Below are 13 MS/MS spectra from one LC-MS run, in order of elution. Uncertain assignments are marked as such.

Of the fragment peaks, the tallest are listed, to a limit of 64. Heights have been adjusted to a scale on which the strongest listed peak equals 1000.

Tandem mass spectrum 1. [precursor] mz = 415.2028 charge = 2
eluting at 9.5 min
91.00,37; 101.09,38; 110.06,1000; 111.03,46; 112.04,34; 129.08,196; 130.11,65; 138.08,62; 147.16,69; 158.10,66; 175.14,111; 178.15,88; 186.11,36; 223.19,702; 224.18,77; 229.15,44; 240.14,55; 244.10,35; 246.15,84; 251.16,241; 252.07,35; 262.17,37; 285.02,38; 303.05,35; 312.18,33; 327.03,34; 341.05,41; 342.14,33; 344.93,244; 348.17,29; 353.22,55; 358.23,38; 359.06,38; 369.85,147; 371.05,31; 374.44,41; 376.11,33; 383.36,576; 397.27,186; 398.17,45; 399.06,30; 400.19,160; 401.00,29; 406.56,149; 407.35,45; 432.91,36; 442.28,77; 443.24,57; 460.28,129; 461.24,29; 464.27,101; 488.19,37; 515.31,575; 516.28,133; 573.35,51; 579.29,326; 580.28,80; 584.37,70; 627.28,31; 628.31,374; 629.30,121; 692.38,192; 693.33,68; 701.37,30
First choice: HIDAM(ox)AR
Confidence in the match: secure
Other candidates: n/a
Precursor mass error: -0.2 ppm
Source protein: Trigger factor (tig, B8I8F4)
Protein positions: 311-317
Organism: Ruminiclostridium cellulolyticum
Order not shown by the fragments: A4-M5
Peaks accounted for:
158.10,y1-NH3
175.14,y1
223.19,a2
229.15,y2-NH3
246.15,y2
251.16,b2
348.17,b3-H2O
406.56,parent-H2O^2
464.27,y4
579.29,y5
580.28,y5 isotope
584.37,b5
627.28,a6
692.38,y6
693.33,y6 isotope

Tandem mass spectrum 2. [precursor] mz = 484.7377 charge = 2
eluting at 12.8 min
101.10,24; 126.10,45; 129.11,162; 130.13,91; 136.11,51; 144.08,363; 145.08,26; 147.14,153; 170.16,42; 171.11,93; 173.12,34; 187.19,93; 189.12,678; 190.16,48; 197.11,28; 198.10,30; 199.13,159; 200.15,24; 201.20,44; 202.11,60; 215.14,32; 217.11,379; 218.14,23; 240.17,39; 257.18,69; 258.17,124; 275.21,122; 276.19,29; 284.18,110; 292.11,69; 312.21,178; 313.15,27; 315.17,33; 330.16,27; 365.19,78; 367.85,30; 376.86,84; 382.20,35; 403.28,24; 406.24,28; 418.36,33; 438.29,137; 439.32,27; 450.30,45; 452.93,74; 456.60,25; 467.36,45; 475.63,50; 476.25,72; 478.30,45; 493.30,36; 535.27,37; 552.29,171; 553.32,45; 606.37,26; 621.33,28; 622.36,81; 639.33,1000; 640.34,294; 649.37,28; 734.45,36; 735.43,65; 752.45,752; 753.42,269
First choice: DTLSNYQK
Confidence in the match: secure
Other candidates: n/a
Precursor mass error: -0.2 ppm
Source protein: Ig-like, group 2 (Ccel_3406, B8I1Q9)
Protein positions: 881-888
Organism: Ruminiclostridium cellulolyticum
Order not shown by the fragments: D1-T2
Peaks accounted for:
129.11,y1-H2O
136.11,immonium Y
147.14,y1
189.12,a2
199.13,b2-H2O
217.11,b2
257.18,y2-H2O
258.17,y2-NH3
275.21,y2
312.21,b3-H2O
330.16,b3
376.86,y6^2
438.29,y3
439.32,y3 isotope
535.27,y4-NH3
552.29,y4
553.32,y4 isotope
621.33,y5-H2O
622.36,y5-NH3
639.33,y5
640.34,y5 isotope
734.45,y6-H2O
735.43,y6-NH3
752.45,y6
753.42,y6 isotope

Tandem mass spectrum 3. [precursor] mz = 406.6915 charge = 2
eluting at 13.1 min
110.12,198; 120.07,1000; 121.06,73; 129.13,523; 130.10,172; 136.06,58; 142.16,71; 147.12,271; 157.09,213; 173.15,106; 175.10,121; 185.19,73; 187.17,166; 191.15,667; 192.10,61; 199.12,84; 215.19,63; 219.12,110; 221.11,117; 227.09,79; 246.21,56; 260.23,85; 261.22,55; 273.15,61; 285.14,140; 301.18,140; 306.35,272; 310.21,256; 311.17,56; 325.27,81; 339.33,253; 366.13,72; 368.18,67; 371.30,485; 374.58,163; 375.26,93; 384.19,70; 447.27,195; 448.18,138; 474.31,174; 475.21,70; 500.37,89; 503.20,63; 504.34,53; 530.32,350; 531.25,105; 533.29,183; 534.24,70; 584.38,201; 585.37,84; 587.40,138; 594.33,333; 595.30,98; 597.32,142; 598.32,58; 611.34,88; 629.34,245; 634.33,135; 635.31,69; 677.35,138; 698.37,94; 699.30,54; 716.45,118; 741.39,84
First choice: unassigned

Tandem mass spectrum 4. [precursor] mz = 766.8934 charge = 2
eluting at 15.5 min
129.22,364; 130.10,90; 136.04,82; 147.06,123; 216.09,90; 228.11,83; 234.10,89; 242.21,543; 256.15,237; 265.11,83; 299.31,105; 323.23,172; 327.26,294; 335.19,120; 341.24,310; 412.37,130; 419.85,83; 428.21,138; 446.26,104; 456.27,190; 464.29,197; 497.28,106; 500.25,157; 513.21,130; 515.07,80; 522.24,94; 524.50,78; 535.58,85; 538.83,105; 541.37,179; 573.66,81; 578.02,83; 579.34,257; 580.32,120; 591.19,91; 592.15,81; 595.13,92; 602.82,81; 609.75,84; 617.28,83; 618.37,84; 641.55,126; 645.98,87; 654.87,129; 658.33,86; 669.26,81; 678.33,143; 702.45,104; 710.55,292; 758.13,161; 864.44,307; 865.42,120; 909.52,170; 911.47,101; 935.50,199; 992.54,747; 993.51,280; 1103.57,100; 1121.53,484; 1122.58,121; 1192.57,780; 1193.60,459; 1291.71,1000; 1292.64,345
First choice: LKVAEGAGEVDETSK
Confidence in the match: secure
Other candidates: n/a
Precursor mass error: -0.5 ppm
Source protein: Adenylate kinase (adk, B8I800)
Protein positions: 192-206
Organism: Ruminiclostridium cellulolyticum
Order not shown by the fragments: G8-E9
Peaks accounted for:
129.22,y1-H2O
147.06,y1
234.10,y2
242.21,b2
323.23,b3-H2O
335.19,y3
341.24,b3
412.37,b4
446.26,y4-H2O
464.29,y4
524.50,b5-NH3
541.37,b5
579.34,y5
678.33,y6
710.55,y14^2
758.13,parent-H2O^2
864.44,y8
865.42,y8 isotope
935.50,y9
992.54,y10
993.51,y10 isotope
1103.57,y11-H2O
1121.53,y11
1122.58,y11 isotope
1192.57,y12
1193.60,y12 isotope
1291.71,y13
1292.64,y13 isotope

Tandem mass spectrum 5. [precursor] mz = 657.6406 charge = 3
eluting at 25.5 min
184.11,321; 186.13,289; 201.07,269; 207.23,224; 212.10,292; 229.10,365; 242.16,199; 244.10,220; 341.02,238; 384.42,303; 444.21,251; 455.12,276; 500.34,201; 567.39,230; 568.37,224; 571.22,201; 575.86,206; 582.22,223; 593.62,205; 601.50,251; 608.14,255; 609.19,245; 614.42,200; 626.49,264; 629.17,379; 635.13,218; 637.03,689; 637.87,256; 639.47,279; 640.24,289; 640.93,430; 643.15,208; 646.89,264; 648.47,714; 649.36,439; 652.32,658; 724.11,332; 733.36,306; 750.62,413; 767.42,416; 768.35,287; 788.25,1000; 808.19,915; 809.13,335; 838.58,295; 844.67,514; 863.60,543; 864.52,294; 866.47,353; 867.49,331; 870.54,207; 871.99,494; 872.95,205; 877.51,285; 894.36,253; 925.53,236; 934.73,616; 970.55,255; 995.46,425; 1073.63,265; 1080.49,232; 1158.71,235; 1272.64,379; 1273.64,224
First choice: NNQDNINYEVAEKYEK
Confidence in the match: secure
Other candidates: n/a
Precursor mass error: -0.9 ppm
Source protein: Adenylosuccinate lyase (Ccel_0723, B8I7U5)
Protein positions: 59-74
Organism: Ruminiclostridium cellulolyticum
Order not shown by the fragments: N5-I6, A11-E12, K13-K16
Peaks accounted for:
201.07,a2
212.10,b2-NH3
229.10,b2
384.42,y6^2
444.21,a4
455.12,b4-NH3
567.39,y4
637.03,y10^2
750.62,y12^2
767.42,y6
808.19,y13^2
866.47,y7
871.99,y14^2
995.46,y8
1158.71,y9
1272.64,y10
1273.64,y10 isotope

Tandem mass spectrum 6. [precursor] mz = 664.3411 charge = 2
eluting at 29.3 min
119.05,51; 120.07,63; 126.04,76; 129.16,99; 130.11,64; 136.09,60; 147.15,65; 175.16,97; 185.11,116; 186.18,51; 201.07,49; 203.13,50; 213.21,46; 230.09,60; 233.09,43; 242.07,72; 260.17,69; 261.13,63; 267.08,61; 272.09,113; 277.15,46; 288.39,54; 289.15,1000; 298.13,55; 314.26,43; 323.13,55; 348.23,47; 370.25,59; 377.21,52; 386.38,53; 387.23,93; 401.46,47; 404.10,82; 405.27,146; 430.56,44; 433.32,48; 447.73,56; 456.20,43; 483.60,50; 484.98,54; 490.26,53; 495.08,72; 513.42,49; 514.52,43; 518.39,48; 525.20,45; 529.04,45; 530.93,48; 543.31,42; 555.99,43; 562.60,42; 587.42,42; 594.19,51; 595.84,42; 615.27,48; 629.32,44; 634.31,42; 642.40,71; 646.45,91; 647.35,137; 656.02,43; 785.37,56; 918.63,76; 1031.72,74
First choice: no peptide assigned

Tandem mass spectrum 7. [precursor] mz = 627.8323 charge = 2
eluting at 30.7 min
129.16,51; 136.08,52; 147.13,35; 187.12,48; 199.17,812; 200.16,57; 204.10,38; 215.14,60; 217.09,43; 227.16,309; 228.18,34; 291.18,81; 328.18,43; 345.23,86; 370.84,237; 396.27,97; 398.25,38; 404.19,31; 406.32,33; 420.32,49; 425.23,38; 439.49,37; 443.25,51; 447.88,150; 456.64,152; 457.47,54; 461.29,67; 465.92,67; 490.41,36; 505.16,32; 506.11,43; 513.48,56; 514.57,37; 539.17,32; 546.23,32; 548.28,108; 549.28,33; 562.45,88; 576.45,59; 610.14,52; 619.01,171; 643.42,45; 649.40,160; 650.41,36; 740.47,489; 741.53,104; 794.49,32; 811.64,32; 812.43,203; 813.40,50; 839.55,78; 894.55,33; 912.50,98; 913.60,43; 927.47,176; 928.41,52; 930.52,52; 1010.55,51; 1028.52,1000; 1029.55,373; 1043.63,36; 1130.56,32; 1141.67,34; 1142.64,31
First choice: LITDYTSGLSGK
Confidence in the match: secure
Other candidates: n/a
Precursor mass error: -0.2 ppm
Source protein: Beta-lactamase class A-like protein (Ccel_0725, B8I7U7)
Protein positions: 122-133
Organism: Ruminiclostridium cellulolyticum
Order not shown by the fragments: none
Peaks accounted for:
129.16,y1-H2O
136.08,immonium Y
147.13,y1
187.12,y2-NH3
199.17,a2
204.10,y2
227.16,b2
291.18,y3
328.18,b3
404.19,y4
425.23,b4-H2O
461.29,y5
548.28,y6
549.28,y6 isotope
562.45,y11-H2O^2
619.01,parent-H2O^2
649.40,y7
650.41,y7 isotope
812.43,y8
813.40,y8 isotope
927.47,y9
928.41,y9 isotope
1010.55,y10-H2O
1028.52,y10
1029.55,y10 isotope
1141.67,y11
1142.64,y11 isotope

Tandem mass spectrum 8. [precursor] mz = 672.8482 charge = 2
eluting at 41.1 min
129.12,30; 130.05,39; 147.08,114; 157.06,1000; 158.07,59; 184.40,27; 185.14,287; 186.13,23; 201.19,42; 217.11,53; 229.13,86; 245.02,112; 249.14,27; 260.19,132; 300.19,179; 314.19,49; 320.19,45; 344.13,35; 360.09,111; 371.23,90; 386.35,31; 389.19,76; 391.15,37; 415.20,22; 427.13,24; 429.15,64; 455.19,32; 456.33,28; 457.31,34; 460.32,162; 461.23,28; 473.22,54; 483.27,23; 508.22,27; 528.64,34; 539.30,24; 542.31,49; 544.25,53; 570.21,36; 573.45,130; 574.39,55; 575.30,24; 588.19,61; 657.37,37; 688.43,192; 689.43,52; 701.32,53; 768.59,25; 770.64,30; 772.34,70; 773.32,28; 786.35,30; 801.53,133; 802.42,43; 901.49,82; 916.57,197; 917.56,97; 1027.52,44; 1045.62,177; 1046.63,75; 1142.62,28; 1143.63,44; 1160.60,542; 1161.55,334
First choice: AIDEDLDLAEIK
Confidence in the match: secure
Other candidates: n/a
Precursor mass error: -0.1 ppm
Source protein: Peptidase S1 and S6 chymotrypsin/Hap (Ccel_1938, B8I3E3)
Protein positions: 154-165
Organism: Ruminiclostridium cellulolyticum
Order not shown by the fragments: A1-I2
Peaks accounted for:
129.12,y1-H2O
130.05,y1-NH3
147.08,y1
157.06,a2
185.14,b2
260.19,y2
300.19,b3
371.23,y3-H2O
389.19,y3
429.15,b4
460.32,y4
461.23,y4 isotope
544.25,b5
573.45,y5
574.39,y5 isotope
657.37,b6
688.43,y6
689.43,y6 isotope
772.34,b7
773.32,b7 isotope
801.53,y7
802.42,y7 isotope
916.57,y8
917.56,y8 isotope
1027.52,y9-H2O
1045.62,y9
1046.63,y9 isotope
1142.62,y10-H2O
1143.63,y10-NH3
1160.60,y10
1161.55,y10 isotope

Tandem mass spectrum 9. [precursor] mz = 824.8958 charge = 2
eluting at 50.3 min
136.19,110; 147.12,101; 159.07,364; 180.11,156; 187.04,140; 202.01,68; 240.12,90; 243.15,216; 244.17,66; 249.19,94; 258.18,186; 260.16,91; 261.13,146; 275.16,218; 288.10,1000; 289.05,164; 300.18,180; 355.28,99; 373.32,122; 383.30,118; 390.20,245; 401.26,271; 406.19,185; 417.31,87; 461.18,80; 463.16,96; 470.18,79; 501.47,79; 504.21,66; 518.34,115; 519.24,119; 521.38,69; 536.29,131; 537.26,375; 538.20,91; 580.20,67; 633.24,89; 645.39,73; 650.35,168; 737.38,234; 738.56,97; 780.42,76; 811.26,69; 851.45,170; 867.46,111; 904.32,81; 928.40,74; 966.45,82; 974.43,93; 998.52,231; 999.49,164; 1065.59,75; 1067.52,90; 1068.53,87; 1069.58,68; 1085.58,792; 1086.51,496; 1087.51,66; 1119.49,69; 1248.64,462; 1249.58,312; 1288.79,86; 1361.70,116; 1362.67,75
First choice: unassigned

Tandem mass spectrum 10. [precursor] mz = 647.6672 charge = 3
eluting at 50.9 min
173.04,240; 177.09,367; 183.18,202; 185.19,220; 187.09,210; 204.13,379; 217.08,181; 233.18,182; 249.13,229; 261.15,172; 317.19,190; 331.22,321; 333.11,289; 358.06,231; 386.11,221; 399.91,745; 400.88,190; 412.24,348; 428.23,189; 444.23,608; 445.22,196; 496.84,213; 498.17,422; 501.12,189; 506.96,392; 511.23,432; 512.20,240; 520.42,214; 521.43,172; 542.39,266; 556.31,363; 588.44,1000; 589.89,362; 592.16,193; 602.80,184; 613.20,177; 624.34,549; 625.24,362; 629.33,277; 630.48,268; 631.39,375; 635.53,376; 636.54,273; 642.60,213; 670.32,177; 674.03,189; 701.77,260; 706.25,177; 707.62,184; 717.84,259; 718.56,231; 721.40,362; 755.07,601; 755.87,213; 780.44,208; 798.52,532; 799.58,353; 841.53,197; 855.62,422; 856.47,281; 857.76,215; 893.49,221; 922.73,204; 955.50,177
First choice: TM(ox)YVIPFSMGPIGSPISK
Confidence in the match: secure
Other candidates: n/a
Precursor mass error: +0.5 ppm
Source protein: Phosphoenolpyruvate carboxykinase [GTP] (pckG, B8I519)
Protein positions: 112-129
Organism: Ruminiclostridium cellulolyticum
Order not shown by the fragments: T1-M2, F7-S8, P11-I12, G13-S14, P15-K18
Peaks accounted for:
249.13,b2
399.91,y8^2
412.24,b3
428.23,y9^2
444.23,y4
445.22,y4 isotope
511.23,b4
588.44,y6
624.34,b5
721.40,b6
798.52,y8
799.58,y8 isotope
855.62,y9
856.47,y9 isotope
955.50,b8

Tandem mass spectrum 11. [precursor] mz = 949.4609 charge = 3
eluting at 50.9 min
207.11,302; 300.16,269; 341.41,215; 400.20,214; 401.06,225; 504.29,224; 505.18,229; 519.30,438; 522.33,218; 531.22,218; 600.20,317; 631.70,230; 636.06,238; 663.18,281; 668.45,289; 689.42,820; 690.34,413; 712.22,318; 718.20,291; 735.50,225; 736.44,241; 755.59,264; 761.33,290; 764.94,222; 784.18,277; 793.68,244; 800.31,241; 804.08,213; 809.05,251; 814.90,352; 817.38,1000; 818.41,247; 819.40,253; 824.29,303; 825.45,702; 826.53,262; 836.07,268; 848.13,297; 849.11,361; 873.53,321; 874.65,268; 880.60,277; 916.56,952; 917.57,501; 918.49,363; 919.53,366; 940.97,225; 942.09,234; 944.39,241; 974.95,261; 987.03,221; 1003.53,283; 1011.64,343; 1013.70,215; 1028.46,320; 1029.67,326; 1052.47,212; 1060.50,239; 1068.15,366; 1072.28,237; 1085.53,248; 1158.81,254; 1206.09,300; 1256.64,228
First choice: AYEGGYAIGAFNVNNM(ox)EIVQGITEAAK
Confidence in the match: probable
Other candidates: n/a
Precursor mass error: +0.6 ppm
Source protein: Fructose-bisphosphate aldolase (Ccel_2222, B8I4R0)
Protein positions: 13-39
Organism: Ruminiclostridium cellulolyticum
Order not shown by the fragments: A1-A7, G9-M16, G21-I22, T23-K27
Peaks accounted for:
207.11,a2
519.30,y5
689.42,y7
690.34,y7 isotope
712.22,b7
817.38,y8
818.41,y8 isotope
825.45,b8
826.53,b8 isotope
836.07,b16-H2O^2
916.56,y9
917.57,y9 isotope
1011.64,y19^2
1029.67,y10
1068.15,y20^2
1158.81,y11
1206.09,b23-H2O^2

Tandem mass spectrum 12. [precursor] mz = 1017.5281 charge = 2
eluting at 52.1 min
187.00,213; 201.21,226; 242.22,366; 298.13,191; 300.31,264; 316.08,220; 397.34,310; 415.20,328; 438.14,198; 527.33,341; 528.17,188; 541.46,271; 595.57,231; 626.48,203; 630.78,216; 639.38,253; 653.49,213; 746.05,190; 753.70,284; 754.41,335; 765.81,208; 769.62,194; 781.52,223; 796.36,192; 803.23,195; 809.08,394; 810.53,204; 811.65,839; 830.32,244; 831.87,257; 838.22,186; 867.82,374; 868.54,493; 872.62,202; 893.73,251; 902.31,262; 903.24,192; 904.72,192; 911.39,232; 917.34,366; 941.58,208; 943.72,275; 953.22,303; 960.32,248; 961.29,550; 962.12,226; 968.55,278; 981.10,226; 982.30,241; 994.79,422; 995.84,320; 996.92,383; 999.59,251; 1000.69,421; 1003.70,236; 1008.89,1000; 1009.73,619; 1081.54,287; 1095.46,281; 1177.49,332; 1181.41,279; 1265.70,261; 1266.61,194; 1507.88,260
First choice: no reliable match

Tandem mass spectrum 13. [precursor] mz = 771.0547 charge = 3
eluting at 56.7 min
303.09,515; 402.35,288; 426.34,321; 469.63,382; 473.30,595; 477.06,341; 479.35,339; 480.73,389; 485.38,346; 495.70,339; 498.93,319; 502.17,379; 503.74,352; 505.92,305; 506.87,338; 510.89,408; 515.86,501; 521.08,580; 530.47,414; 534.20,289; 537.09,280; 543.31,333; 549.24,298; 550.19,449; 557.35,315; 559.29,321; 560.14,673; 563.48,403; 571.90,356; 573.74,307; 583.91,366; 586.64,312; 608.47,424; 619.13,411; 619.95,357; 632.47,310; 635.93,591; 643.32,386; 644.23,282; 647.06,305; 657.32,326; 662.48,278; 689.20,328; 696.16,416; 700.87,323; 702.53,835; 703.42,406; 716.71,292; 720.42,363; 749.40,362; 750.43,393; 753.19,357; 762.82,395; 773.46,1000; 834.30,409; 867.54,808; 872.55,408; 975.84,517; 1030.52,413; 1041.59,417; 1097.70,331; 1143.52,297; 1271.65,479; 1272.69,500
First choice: MGHPESEVYLAGPAVAAASAVAGR
Confidence in the match: secure
Other candidates: n/a
Precursor mass error: -0.2 ppm
Source protein: 3-isopropylmalate dehydratase large subunit (leuC, B8I4G0)
Protein positions: 389-412
Organism: Ruminiclostridium cellulolyticum
Order not shown by the fragments: M1-Y9, P13-A14, A17-S19, A22-R24
Peaks accounted for:
303.09,y3
402.35,y4
473.30,y5
515.86,b9^2
521.08,y12^2
534.20,b5-H2O
549.24,y13^2
702.53,y8
703.42,y8 isotope
720.42,b14^2
773.46,y9
872.55,y10
1030.52,b9
1097.70,y13
1143.52,b10
1271.65,b12

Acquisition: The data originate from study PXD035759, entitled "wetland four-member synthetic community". Cell pellets lysed in SDS/DTT buffer at 60 °C, TCA/acetone precipitation, filter-aided sample preparation with Trypsin/LysC digestion; 2D-LC-MS/MS, label-free, on an Orbitrap instrument. Experimental condition: organism: Ruminiclostridium cellulolyticum + Desulfovibrio vulgaris + Methanospirillum hungatei + Methanosaeta concilii; strain: H10 + Hildenborough + JF-1 + GP6; material: cells (quad-culture cell pellet); medium: modified VM medium with 10 g/L cellulose. Peptides were generated by digestion with trypsin. The instrument in this experiment was LTQ Orbitrap Elite; ions were fragmented by HCD. Low-resolution MS/MS; allow 0.5 m/z on fragment masses.